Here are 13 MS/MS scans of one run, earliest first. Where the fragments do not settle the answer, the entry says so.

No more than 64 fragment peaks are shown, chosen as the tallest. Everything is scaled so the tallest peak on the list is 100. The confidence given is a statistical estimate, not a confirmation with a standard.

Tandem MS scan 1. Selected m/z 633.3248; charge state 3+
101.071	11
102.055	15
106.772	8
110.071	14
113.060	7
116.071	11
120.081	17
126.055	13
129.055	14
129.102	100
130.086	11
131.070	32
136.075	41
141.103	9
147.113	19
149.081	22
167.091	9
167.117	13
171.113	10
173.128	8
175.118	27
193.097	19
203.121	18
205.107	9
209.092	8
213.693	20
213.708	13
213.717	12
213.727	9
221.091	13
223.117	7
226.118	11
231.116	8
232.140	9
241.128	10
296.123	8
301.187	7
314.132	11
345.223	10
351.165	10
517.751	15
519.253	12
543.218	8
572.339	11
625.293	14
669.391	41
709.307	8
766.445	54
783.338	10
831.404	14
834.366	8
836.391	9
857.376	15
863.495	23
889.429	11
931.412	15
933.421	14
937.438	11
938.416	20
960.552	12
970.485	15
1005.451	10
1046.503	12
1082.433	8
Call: [Gln->pyro-Glu]-QKEQQPTDPPPPPTNLK, 90%
Precursor mass error: -2.9 ppm
Residues the ladder does not order: Q1-Q5, P6-D8, P13-L16
Annotated peaks:
101.071	11	Q immonium
102.055	15	E immonium
106.772	8	?
110.071	14	?
113.060	7	?
116.071	11	?
120.081	17	?
126.055	13	?
129.055	14	?
129.102	100	y1-H2O
130.086	11	y1-NH3
131.070	32	?
136.075	41	?
141.103	9	?
147.113	19	y1
149.081	22	?
167.091	9	?
167.117	13	?
171.113	10	?
173.128	8	?
175.118	27	?
193.097	19	?
203.121	18	?
205.107	9	?
209.092	8	?
213.693	20	?
213.708	13	?
213.717	12	?
213.727	9	?
221.091	13	?
223.117	7	?
226.118	11	?
231.116	8	?
232.140	9	?
241.128	10	?
296.123	8	PTD-H2O internal
301.187	7	?
314.132	11	PTD internal
345.223	10	?
351.165	10	b3-H2O
517.751	15	?
519.253	12	?
543.218	8	?
572.339	11	y5
625.293	14	b5
669.391	41	y6
709.307	8	?
766.445	54	y7
783.338	10	?
831.404	14	?
834.366	8	?
836.391	9	?
857.376	15	?
863.495	23	y8
889.429	11	?
931.412	15	?
933.421	14	?
937.438	11	?
938.416	20	b8
960.552	12	y9
970.485	15	?
1005.451	10	?
1046.503	12	?
1082.433	8	?

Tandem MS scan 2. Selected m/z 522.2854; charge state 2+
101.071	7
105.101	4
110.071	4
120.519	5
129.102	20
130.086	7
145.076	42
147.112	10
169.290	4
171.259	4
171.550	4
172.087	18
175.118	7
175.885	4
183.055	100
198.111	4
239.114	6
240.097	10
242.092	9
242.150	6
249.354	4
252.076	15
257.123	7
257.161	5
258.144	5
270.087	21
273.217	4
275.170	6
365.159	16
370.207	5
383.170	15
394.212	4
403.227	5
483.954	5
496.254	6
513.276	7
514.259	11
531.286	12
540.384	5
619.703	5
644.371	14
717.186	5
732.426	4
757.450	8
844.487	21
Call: QQQKQQQK, 99%
Precursor mass error: +4.1 ppm
Residues the ladder does not order: Q3-K4
Annotated peaks:
101.071	7	a1
105.101	4	?
110.071	4	?
120.519	5	?
129.102	20	y1-H2O
130.086	7	y1-NH3
145.076	42	?
147.112	10	y1
169.290	4	?
171.259	4	?
171.550	4	?
172.087	18	?
175.118	7	?
175.885	4	?
183.055	100	?
198.111	4	?
239.114	6	b2-H2O
240.097	10	b2-NH3
242.092	9	?
242.150	6	?
249.354	4	?
252.076	15	?
257.123	7	b2
257.161	5	y2-H2O
258.144	5	y2-NH3
270.087	21	?
273.217	4	?
275.170	6	y2
365.159	16	?
370.207	5	?
383.170	15	?
394.212	4	?
403.227	5	y3
483.954	5	?
496.254	6	b4-NH3
513.276	7	b4
514.259	11	y4-NH3
531.286	12	y4
540.384	5	?
619.703	5	?
644.371	14	?
717.186	5	?
732.426	4	?
757.450	8	?
844.487	21	?

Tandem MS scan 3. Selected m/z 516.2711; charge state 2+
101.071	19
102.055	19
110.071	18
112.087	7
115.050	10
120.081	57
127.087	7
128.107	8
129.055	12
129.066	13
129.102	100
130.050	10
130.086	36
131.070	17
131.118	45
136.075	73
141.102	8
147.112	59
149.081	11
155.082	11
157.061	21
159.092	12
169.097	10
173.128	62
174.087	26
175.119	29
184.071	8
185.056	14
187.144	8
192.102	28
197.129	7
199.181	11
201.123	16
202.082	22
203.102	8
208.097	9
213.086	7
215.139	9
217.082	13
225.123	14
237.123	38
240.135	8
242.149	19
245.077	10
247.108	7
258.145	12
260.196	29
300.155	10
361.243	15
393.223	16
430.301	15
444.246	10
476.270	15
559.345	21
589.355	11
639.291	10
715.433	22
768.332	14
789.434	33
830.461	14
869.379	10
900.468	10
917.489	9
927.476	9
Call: NSDGVEGILK, 99%
Precursor mass error: -1.8 ppm
Residues the ladder does not order: G4-V5, G7-I8
Annotated peaks:
101.071	19	?
102.055	19	E immonium
110.071	18	?
112.087	7	?
115.050	10	?
120.081	57	?
127.087	7	?
128.107	8	?
129.055	12	?
129.066	13	?
129.102	100	y1-H2O
130.050	10	?
130.086	36	y1-NH3
131.070	17	?
131.118	45	?
136.075	73	?
141.102	8	?
147.112	59	y1
149.081	11	?
155.082	11	?
157.061	21	?
159.092	12	?
169.097	10	?
173.128	62	?
174.087	26	a2
175.119	29	?
184.071	8	b2-H2O
185.056	14	b2-NH3
187.144	8	?
192.102	28	?
197.129	7	?
199.181	11	?
201.123	16	?
202.082	22	b2
203.102	8	?
208.097	9	?
213.086	7	?
215.139	9	?
217.082	13	?
225.123	14	?
237.123	38	?
240.135	8	?
242.149	19	?
245.077	10	?
247.108	7	?
258.145	12	?
260.196	29	y2
300.155	10	EGI internal
361.243	15	?
393.223	16	?
430.301	15	y4
444.246	10	?
476.270	15	?
559.345	21	y5
589.355	11	?
639.291	10	?
715.433	22	y7
768.332	14	?
789.434	33	?
830.461	14	y8
869.379	10	?
900.468	10	y9-NH3
917.489	9	y9
927.476	9	?
Likely interfering peptide: YTEMDFAR (2+), giving y1 175.119, y3 393.223, y5 639.291, y6 768.332, y7 869.379

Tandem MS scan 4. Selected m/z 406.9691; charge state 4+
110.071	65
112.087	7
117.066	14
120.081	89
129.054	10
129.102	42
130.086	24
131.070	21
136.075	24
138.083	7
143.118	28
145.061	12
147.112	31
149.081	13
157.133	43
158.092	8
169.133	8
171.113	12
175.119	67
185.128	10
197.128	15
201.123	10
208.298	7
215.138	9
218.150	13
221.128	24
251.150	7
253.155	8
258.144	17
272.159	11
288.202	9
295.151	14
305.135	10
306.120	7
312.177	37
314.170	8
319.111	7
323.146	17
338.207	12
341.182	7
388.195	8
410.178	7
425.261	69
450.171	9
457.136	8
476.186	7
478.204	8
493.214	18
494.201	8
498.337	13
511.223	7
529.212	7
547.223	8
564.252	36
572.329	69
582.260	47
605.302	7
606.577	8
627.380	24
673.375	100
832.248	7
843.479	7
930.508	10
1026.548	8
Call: NAHSTAISGLTFLHR, 99%
Precursor mass error: -0.5 ppm
Residues the ladder does not order: N1-H3, G9-L10
Annotated peaks:
110.071	65	H immonium
112.087	7	R-NH3 immonium
117.066	14	SG-CO internal
120.081	89	F immonium
129.054	10	?
129.102	42	?
130.086	24	?
131.070	21	?
136.075	24	?
138.083	7	?
143.118	28	GL-CO internal
145.061	12	SG internal
147.112	31	?
149.081	13	?
157.133	43	AI-CO internal
158.092	8	a2
169.133	8	?
171.113	12	GL internal
175.119	67	y1
185.128	10	AI internal
197.128	15	LT-H2O internal
201.123	10	IS internal
208.298	7	?
215.138	9	LT internal
218.150	13	?
221.128	24	?
251.150	7	LH internal
253.155	8	?
258.144	17	ISG internal
272.159	11	AIS internal
288.202	9	?
295.151	14	a3
305.135	10	b3-H2O
306.120	7	b3-NH3
312.177	37	y2
314.170	8	?
319.111	7	?
323.146	17	b3
338.207	12	?
341.182	7	?
388.195	8	?
410.178	7	b4
425.261	69	y3
450.171	9	?
457.136	8	?
476.186	7	?
478.204	8	?
493.214	18	b5-H2O
494.201	8	b5-NH3
498.337	13	?
511.223	7	b5
529.212	7	?
547.223	8	?
564.252	36	b6-H2O
572.329	69	y4
582.260	47	b6
605.302	7	?
606.577	8	?
627.380	24	?
673.375	100	y5
832.248	7	?
843.479	7	y7
930.508	10	y8
1026.548	8	?

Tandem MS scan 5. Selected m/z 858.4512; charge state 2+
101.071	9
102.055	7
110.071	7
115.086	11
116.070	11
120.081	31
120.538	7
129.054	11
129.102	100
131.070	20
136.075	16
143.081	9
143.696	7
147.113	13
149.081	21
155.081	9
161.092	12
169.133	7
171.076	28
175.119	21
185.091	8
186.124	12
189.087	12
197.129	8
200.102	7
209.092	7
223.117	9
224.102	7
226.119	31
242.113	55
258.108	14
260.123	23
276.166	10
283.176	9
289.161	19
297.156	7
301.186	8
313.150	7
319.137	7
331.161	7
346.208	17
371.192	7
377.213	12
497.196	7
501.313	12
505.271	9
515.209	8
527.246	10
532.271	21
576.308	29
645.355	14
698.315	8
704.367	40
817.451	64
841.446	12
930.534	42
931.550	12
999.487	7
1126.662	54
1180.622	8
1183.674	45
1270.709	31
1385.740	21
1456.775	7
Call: STAADSGPVLLQAQTTR, 99%
Precursor mass error: +1.7 ppm
Residues the ladder does not order: S1-T2, P8-V9
Annotated peaks:
101.071	9	Q immonium
102.055	7	?
110.071	7	?
115.086	11	AA-CO internal
116.070	11	?
120.081	31	?
120.538	7	?
129.054	11	?
129.102	100	?
131.070	20	?
136.075	16	?
143.081	9	AA internal
143.696	7	?
147.113	13	?
149.081	21	?
155.081	9	GP internal
161.092	12	a2
169.133	7	PV-CO internal
171.076	28	b2-H2O
175.119	21	y1
185.091	8	?
186.124	12	?
189.087	12	b2
197.129	8	PV internal
200.102	7	QA internal
209.092	7	?
223.117	9	?
224.102	7	?
226.119	31	?
242.113	55	b3-H2O
258.108	14	AAD internal
260.123	23	b3
276.166	10	y2
283.176	9	?
289.161	19	?
297.156	7	?
301.186	8	?
313.150	7	b4-H2O
319.137	7	?
331.161	7	b4
346.208	17	?
371.192	7	?
377.213	12	y3
497.196	7	?
501.313	12	?
505.271	9	y4
515.209	8	b6-H2O
527.246	10	?
532.271	21	?
576.308	29	y5
645.355	14	?
698.315	8	?
704.367	40	y6
817.451	64	y7
841.446	12	?
930.534	42	y8
931.550	12	?
999.487	7	?
1126.662	54	y10
1180.622	8	?
1183.674	45	y11
1270.709	31	y12
1385.740	21	y13
1456.775	7	y14

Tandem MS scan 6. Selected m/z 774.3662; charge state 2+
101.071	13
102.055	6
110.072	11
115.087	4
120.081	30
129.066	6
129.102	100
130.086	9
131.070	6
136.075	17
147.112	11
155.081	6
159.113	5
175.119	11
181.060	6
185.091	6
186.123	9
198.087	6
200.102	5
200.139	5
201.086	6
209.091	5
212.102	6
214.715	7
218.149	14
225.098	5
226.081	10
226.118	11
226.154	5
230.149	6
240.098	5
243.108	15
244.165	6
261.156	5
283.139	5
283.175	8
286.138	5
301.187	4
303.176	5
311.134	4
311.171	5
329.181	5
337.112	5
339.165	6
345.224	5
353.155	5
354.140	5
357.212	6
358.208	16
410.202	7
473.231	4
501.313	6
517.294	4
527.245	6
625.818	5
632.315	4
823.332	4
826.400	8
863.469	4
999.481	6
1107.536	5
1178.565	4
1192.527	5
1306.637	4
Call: QNLAEM[Oxidation]GLAMDPNK, 65% or QNLAEMGLAM[Oxidation]DPNK, 25%
Annotated peaks (first sequence):
101.071	13	a1
102.055	6	E immonium
110.072	11	?
115.087	4	?
120.081	30	?
129.066	6	?
129.102	100	y1-H2O
130.086	9	y1-NH3
131.070	6	?
136.075	17	?
147.112	11	y1
155.081	6	?
159.113	5	?
175.119	11	?
181.060	6	?
185.091	6	?
186.123	9	?
198.087	6	?
200.102	5	?
200.139	5	?
201.086	6	?
209.091	5	?
212.102	6	?
214.715	7	?
218.149	14	?
225.098	5	b2-H2O
226.081	10	b2-NH3
226.118	11	?
226.154	5	?
230.149	6	?
240.098	5	?
243.108	15	b2
244.165	6	?
261.156	5	y2
283.139	5	?
283.175	8	?
286.138	5	?
301.187	4	?
303.176	5	?
311.134	4	?
311.171	5	?
329.181	5	?
337.112	5	?
339.165	6	b3-NH3
345.224	5	?
353.155	5	?
354.140	5	?
357.212	6	?
358.208	16	y3
410.202	7	b4-NH3
473.231	4	y4
501.313	6	?
517.294	4	?
527.245	6	?
625.818	5	?
632.315	4	?
823.332	4	?
826.400	8	?
863.469	4	?
999.481	6	?
1107.536	5	?
1178.565	4	?
1192.527	5	y11
1306.637	4	?

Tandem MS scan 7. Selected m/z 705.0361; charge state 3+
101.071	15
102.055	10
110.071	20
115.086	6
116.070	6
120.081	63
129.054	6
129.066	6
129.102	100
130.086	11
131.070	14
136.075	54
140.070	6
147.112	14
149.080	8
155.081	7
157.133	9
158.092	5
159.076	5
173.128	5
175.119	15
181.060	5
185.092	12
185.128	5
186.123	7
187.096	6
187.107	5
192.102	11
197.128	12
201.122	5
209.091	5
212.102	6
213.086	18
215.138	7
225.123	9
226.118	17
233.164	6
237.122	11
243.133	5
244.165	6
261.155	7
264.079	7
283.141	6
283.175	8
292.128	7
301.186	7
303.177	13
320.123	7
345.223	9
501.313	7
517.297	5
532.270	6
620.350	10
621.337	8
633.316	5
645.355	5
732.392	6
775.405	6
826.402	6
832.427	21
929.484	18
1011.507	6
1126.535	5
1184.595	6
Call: YTSLRPGPPTNPPDFQGLR, 90%
Precursor mass error: +5.3 ppm
Residues the ladder does not order: Y1-R5, P6-G7, P8-N11, P13-D14, F15-Q16, G17-L18
Annotated peaks:
101.071	15	Q immonium
102.055	10	?
110.071	20	?
115.086	6	?
116.070	6	?
120.081	63	F immonium
129.054	6	?
129.066	6	?
129.102	100	?
130.086	11	?
131.070	14	?
136.075	54	Y immonium
140.070	6	?
147.112	14	?
149.080	8	?
155.081	7	?
157.133	9	?
158.092	5	y1-NH3
159.076	5	?
173.128	5	?
175.119	15	y1
181.060	5	?
185.092	12	?
185.128	5	?
186.123	7	?
187.096	6	?
187.107	5	?
192.102	11	?
197.128	12	?
201.122	5	?
209.091	5	?
212.102	6	?
213.086	18	?
215.138	7	?
225.123	9	?
226.118	17	?
233.164	6	?
237.122	11	a2
243.133	5	?
244.165	6	?
261.155	7	?
264.079	7	?
283.141	6	?
283.175	8	?
292.128	7	?
301.186	7	?
303.177	13	?
320.123	7	?
345.223	9	y3
501.313	7	?
517.297	5	?
532.270	6	?
620.350	10	y5
621.337	8	b5
633.316	5	?
645.355	5	?
732.392	6	?
775.405	6	b7
826.402	6	?
832.427	21	y7
929.484	18	y8
1011.507	6	?
1126.535	5	?
1184.595	6	b11

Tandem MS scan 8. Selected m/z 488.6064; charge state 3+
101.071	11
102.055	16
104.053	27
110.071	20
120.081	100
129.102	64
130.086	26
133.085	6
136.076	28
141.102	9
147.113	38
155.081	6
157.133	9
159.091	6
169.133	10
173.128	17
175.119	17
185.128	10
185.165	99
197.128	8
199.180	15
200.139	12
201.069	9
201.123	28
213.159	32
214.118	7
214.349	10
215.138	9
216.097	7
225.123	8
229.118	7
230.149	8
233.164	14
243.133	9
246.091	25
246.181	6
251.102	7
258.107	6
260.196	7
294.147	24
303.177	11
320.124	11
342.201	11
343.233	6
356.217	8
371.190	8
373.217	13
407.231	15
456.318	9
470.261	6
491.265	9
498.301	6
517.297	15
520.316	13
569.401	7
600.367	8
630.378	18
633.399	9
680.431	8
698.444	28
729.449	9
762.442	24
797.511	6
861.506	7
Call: LLRDYQALMNVK, 85% or NMPLQHLLEQIK, 10%
Precursor mass error: +0.5 ppm
Residues the ladder does not order: L1-D4, Y5-L8, M9-N10
Annotated peaks (first sequence):
101.071	11	Q immonium
102.055	16	?
104.053	27	M immonium
110.071	20	?
120.081	100	?
129.102	64	y1-H2O
130.086	26	y1-NH3
133.085	6	?
136.076	28	Y immonium
141.102	9	?
147.113	38	y1
155.081	6	?
157.133	9	?
159.091	6	?
169.133	10	?
173.128	17	?
175.119	17	?
185.128	10	?
185.165	99	?
197.128	8	?
199.180	15	a2
200.139	12	?
201.069	9	?
201.123	28	?
213.159	32	?
214.118	7	?
214.349	10	?
215.138	9	?
216.097	7	?
225.123	8	?
229.118	7	?
230.149	8	?
233.164	14	?
243.133	9	?
246.091	25	?
246.181	6	y2
251.102	7	?
258.107	6	?
260.196	7	?
294.147	24	?
303.177	11	?
320.124	11	?
342.201	11	?
343.233	6	?
356.217	8	?
371.190	8	?
373.217	13	?
407.231	15	?
456.318	9	?
470.261	6	?
491.265	9	y4
498.301	6	b4
517.297	15	?
520.316	13	?
569.401	7	?
600.367	8	?
630.378	18	?
633.399	9	?
680.431	8	?
698.444	28	?
729.449	9	?
762.442	24	?
797.511	6	?
861.506	7	?
Likely interfering peptide: IVEILLM[Oxidation]K (2+), giving b2 213.159, y2 294.147, b3 342.201, y3 407.231, y4 520.316, y5 633.399, y6 762.442, y7 861.506

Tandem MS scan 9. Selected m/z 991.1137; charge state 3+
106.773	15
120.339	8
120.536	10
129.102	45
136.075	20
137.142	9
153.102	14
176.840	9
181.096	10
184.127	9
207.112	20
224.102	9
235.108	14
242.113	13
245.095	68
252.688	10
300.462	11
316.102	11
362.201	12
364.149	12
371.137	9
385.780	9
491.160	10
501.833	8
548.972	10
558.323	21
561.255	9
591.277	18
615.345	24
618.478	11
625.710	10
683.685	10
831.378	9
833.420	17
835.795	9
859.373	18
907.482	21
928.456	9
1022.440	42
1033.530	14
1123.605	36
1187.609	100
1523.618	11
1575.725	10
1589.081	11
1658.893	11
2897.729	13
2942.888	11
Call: AYEQVMHYPGGYGSPM[Oxidation]PGSLAM[Oxidation]GPVTNK, 90%
Precursor mass error: -5.3 ppm
Residues the ladder does not order: A1-Y2, Q4-V5, M6-H7, P9-Y12, G13-M16, P17-G18, S19-L20, A21-M22, P24-V25, T26-K28
Annotated peaks:
106.773	15	?
120.339	8	?
120.536	10	?
129.102	45	y1-H2O
136.075	20	Y immonium
137.142	9	?
153.102	14	?
176.840	9	?
181.096	10	?
184.127	9	?
207.112	20	a2
224.102	9	GSP-H2O internal
235.108	14	b2
242.113	13	GSP internal
245.095	68	PM[Oxidation] internal
252.688	10	?
300.462	11	?
316.102	11	?
362.201	12	y3
364.149	12	b3
371.137	9	?
385.780	9	?
491.160	10	?
501.833	8	?
548.972	10	?
558.323	21	y5
561.255	9	?
591.277	18	b5
615.345	24	y6
618.478	11	?
625.710	10	?
683.685	10	?
831.378	9	a7
833.420	17	y8
835.795	9	?
859.373	18	b7
907.482	21	?
928.456	9	?
1022.440	42	b8
1033.530	14	y10
1123.605	36	y12-CH4SO
1187.609	100	y12
1523.618	11	b14-NH3
1575.725	10	y16
1589.081	11	?
1658.893	11	?
2897.729	13	?
2942.888	11	?

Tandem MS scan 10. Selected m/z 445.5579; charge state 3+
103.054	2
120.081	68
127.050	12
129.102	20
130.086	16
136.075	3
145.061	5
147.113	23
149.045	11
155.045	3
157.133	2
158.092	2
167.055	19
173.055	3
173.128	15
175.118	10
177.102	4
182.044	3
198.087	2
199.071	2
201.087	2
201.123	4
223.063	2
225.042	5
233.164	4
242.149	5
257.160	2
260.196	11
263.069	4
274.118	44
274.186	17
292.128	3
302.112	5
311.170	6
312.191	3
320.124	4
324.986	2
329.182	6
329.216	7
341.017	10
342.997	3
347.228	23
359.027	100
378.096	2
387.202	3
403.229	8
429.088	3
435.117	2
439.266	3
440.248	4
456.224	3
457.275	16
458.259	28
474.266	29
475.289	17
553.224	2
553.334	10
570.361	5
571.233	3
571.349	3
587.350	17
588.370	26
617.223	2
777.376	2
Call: SLDM[Oxidation]DGIIAEVR, 99%
Precursor mass error: -2.2 ppm
Residues the ladder does not order: S1-L2, D3-I7
Annotated peaks:
103.054	2	?
120.081	68	?
127.050	12	?
129.102	20	?
130.086	16	?
136.075	3	?
145.061	5	?
147.113	23	?
149.045	11	?
155.045	3	?
157.133	2	?
158.092	2	y1-NH3
167.055	19	?
173.055	3	?
173.128	15	a2
175.118	10	y1
177.102	4	?
182.044	3	?
198.087	2	?
199.071	2	?
201.087	2	?
201.123	4	b2
223.063	2	?
225.042	5	?
233.164	4	?
242.149	5	?
257.160	2	y2-NH3
260.196	11	?
263.069	4	?
274.118	44	?
274.186	17	y2
292.128	3	?
302.112	5	?
311.170	6	?
312.191	3	?
320.124	4	?
324.986	2	?
329.182	6	?
329.216	7	?
341.017	10	?
342.997	3	?
347.228	23	?
359.027	100	?
378.096	2	?
387.202	3	?
403.229	8	y3
429.088	3	?
435.117	2	?
439.266	3	?
440.248	4	?
456.224	3	?
457.275	16	?
458.259	28	?
474.266	29	y4
475.289	17	?
553.224	2	?
553.334	10	?
570.361	5	?
571.233	3	b6-CH4SO
571.349	3	?
587.350	17	y5
588.370	26	?
617.223	2	b6-H2O
777.376	2	?

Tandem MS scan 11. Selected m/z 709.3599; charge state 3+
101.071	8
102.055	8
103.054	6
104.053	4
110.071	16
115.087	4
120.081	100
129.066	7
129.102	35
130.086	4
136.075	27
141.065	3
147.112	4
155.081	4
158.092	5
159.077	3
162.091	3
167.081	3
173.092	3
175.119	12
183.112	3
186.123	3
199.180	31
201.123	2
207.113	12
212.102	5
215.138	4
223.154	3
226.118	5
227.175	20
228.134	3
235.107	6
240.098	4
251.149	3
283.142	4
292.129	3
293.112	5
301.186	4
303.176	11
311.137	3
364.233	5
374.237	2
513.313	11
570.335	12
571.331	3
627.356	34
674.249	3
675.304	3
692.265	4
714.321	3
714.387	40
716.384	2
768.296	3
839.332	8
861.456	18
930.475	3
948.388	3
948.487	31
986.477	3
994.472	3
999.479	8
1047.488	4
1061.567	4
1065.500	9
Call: LIFGGTM[Oxidation]GSNALSFSGGPGALR, 99%
Precursor mass error: -2.2 ppm
Residues the ladder does not order: F3-N10, P18-L21
Annotated peaks:
101.071	8	GA-CO internal
102.055	8	?
103.054	6	?
104.053	4	M immonium
110.071	16	?
115.087	4	?
120.081	100	F immonium
129.066	7	GA internal
129.102	35	?
130.086	4	?
136.075	27	?
141.065	3	GT-H2O internal
147.112	4	?
155.081	4	GP internal
158.092	5	y1-NH3
159.077	3	GT internal
162.091	3	?
167.081	3	?
173.092	3	?
175.119	12	y1
183.112	3	LS-H2O internal
186.123	3	?
199.180	31	a2
201.123	2	LS internal
207.113	12	SF-CO internal
212.102	5	GGP internal
215.138	4	?
223.154	3	?
226.118	5	PGA internal
227.175	20	b2
228.134	3	?
235.107	6	SF internal
240.098	4	?
251.149	3	?
283.142	4	GPGA internal
292.129	3	FSG internal
293.112	5	?
301.186	4	?
303.176	11	?
311.137	3	?
364.233	5	?
374.237	2	?
513.313	11	y5
570.335	12	y6
571.331	3	?
627.356	34	y7
674.249	3	?
675.304	3	?
692.265	4	?
714.321	3	?
714.387	40	y8
716.384	2	?
768.296	3	?
839.332	8	?
861.456	18	y9
930.475	3	y10-H2O
948.388	3	?
948.487	31	y10
986.477	3	?
994.472	3	b10
999.479	8	?
1047.488	4	b11-H2O
1061.567	4	y11
1065.500	9	b11

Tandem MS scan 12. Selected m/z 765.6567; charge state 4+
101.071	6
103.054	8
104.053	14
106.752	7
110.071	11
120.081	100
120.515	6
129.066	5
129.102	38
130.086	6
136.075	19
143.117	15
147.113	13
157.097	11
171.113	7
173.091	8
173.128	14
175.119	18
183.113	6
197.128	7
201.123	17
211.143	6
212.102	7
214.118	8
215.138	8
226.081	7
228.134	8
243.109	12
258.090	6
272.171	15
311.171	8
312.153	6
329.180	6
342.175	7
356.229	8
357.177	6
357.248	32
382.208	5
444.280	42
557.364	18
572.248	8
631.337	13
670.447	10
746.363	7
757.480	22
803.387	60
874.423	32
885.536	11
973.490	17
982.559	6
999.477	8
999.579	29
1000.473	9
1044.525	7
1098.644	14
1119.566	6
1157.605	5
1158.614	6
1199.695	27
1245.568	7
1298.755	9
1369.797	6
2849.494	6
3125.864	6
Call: GSMGTGVGLGGFGGAGVGGITAVTVNQSLLSPLK, 90%
Precursor mass error: -4.7 ppm
Residues the ladder does not order: G1-T21, P32-L33
Annotated peaks:
101.071	6	Q immonium
103.054	8	?
104.053	14	M immonium
106.752	7	?
110.071	11	?
120.081	100	F immonium
120.515	6	?
129.066	5	GA internal
129.102	38	y1-H2O
130.086	6	y1-NH3
136.075	19	?
143.117	15	GL-CO internal
147.113	13	y1
157.097	11	GV internal
171.113	7	GL internal
173.091	8	TA internal
173.128	14	?
175.119	18	?
183.113	6	?
197.128	7	IT-H2O internal
201.123	17	?
211.143	6	PL internal
212.102	7	?
214.118	8	VN internal
215.138	8	IT internal
226.081	7	?
228.134	8	GLG internal
243.109	12	NQ internal
258.090	6	b3-H2O
272.171	15	?
311.171	8	QSL-H2O internal
312.153	6	?
329.180	6	QSL internal
342.175	7	VNQ internal
356.229	8	?
357.177	6	?
357.248	32	y3
382.208	5	?
444.280	42	y4
557.364	18	y5
572.248	8	b7-H2O
631.337	13	?
670.447	10	y6
746.363	7	?
757.480	22	y7
803.387	60	?
874.423	32	?
885.536	11	y8
973.490	17	?
982.559	6	y9-NH3
999.477	8	?
999.579	29	y9
1000.473	9	?
1044.525	7	?
1098.644	14	y10
1119.566	6	?
1157.605	5	?
1158.614	6	?
1199.695	27	y11
1245.568	7	b16-H2O
1298.755	9	y12
1369.797	6	y13
2849.494	6	?
3125.864	6	?
Likely interfering peptide: ISSVTFLSDSVLAVAGDEEVVR (3+), giving y1 175.119, b2 201.123, y5 631.337, y6 746.363, y7 803.387, y8 874.423, y9 973.490, y10 1044.525, y11 1157.605

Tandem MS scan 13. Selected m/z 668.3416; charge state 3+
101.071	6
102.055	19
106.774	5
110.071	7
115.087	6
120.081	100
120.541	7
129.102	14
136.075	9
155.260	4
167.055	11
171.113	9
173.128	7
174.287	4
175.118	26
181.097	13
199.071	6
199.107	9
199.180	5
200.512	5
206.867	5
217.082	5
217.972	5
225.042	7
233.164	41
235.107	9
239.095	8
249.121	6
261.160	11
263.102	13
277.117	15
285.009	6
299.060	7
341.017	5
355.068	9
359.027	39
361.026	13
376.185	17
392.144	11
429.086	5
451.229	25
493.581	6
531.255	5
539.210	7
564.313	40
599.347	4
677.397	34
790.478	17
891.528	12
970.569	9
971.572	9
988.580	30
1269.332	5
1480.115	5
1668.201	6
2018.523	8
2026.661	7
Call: FIDFEFSEPTIILFER, 99%
Precursor mass error: -2.9 ppm
Residues the ladder does not order: F1-I2, F4-E8, F14-E15
Annotated peaks:
101.071	6	?
102.055	19	E immonium
106.774	5	?
110.071	7	?
115.087	6	?
120.081	100	F immonium
120.541	7	?
129.102	14	?
136.075	9	?
155.260	4	?
167.055	11	?
171.113	9	PT-CO internal
173.128	7	?
174.287	4	?
175.118	26	y1
181.097	13	PT-H2O internal
199.071	6	SE-H2O internal
199.107	9	PT internal
199.180	5	?
200.512	5	?
206.867	5	?
217.082	5	SE internal
217.972	5	?
225.042	7	?
233.164	41	a2
235.107	9	FS internal
239.095	8	?
249.121	6	FE-CO internal
261.160	11	b2
263.102	13	DF internal
277.117	15	FE internal
285.009	6	?
299.060	7	?
341.017	5	?
355.068	9	?
359.027	39	?
361.026	13	?
376.185	17	b3
392.144	11	DFE internal
429.086	5	?
451.229	25	y3
493.581	6	?
531.255	5	?
539.210	7	DFEF internal
564.313	40	y4
599.347	4	?
677.397	34	y5
790.478	17	y6
891.528	12	y7
970.569	9	y8-H2O
971.572	9	y8-H2O iso1
988.580	30	y8
1269.332	5	?
1480.115	5	?
1668.201	6	?
2018.523	8	?
2026.661	7	?

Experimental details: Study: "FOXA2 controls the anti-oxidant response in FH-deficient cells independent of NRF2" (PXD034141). The specimen is from Mus musculus. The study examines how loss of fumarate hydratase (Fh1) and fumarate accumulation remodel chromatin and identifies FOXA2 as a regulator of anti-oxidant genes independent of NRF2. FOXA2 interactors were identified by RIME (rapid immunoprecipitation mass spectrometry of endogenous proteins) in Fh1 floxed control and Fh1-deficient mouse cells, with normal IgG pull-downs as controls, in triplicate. Sample conditions: strain: Fh1-/- clone 1 cell line; material: cells; genotype: Fh1 knockout; time: 48 hours culture; extract: RIME immunoprecipitation, on-bead tryptic digest. The digest was prepared with trypsin. Acquired on Q Exactive HF with HCD.